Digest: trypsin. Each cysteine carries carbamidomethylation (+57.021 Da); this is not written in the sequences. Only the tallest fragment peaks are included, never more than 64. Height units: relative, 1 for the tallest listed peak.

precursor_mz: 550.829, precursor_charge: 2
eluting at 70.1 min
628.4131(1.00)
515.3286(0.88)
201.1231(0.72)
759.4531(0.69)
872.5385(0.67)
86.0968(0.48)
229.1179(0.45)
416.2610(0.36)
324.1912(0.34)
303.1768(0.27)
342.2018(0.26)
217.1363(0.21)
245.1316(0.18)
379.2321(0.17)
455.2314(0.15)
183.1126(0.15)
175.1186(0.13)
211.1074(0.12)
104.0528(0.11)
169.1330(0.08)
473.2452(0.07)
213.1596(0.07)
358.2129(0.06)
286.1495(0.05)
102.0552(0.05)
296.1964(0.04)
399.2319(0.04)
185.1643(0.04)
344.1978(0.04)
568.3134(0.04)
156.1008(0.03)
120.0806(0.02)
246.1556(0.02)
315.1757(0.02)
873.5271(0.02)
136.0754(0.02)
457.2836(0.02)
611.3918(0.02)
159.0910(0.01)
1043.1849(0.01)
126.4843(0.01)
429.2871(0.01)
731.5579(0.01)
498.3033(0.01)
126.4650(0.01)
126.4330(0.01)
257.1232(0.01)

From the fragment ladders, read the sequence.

A neutral mass of 1099.643 Da follows from the precursor at m/z 550.829 with charge 2+.

y fragments, read from the C-terminus, starting with one water and one proton (19.018):
y1 175.1186: +156.1008 = R
y2 246.1556: +71.0370 = A
y3 303.1768: +57.0212 = G
y4 416.2610: +113.0842 = L/I
y5 515.3286: +99.0676 = V
y6 628.4131: +113.0845 = L/I
y7 759.4531: +131.0400 = M
y8 872.5385: +113.0854 = L/I
Remaining mass between the last y ion and MH+: 228.11 = possibly D + L/I, or E + V, or M + P (order not shown)

Here is the b series, read from the N-terminus and starting from a proton (1.007):
b2 229.1179: +228.1106 = possibly D + L/I, or E + V, or M + P (order not shown)
b3 342.2018: +113.0839 = L/I
b4 473.2452: +131.0434 = M

The steps fix (228.1106 Da)LMLVLGAR, where a mass stands for residues that they leave open. Leu and Ile weigh the same, so both are written L.

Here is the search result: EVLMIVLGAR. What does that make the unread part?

- EV: calculated 228.111, observed 228.1106
Total: 1099.642 Da calculated, 1099.643 Da from the precursor.

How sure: secure
Interpreted peaks: 86.10: imm. L/I; 102.06: a1; 104.05: imm. M; 175.12: y1; 185.16: int VL-CO; 201.12: a2; 211.11: b2-H2O; 213.16: int VL; 217.14: int LM-CO; 229.12: b2; 245.13: int LM; 246.16: y2; 286.15: y3-NH3; 303.18: y3; 324.19: b3-H2O; 342.20: b3; 344.20: int VLM; 358.21: int LMI; 399.23: y4-NH3; 416.26: y4; 455.23: b4-H2O; 457.28: int VLMI; 473.25: b4; 498.30: y5-NH3; 515.33: y5; 568.31: b5-H2O; 611.39: y6-NH3; 628.41: y6; 759.45: y7; 872.54: y8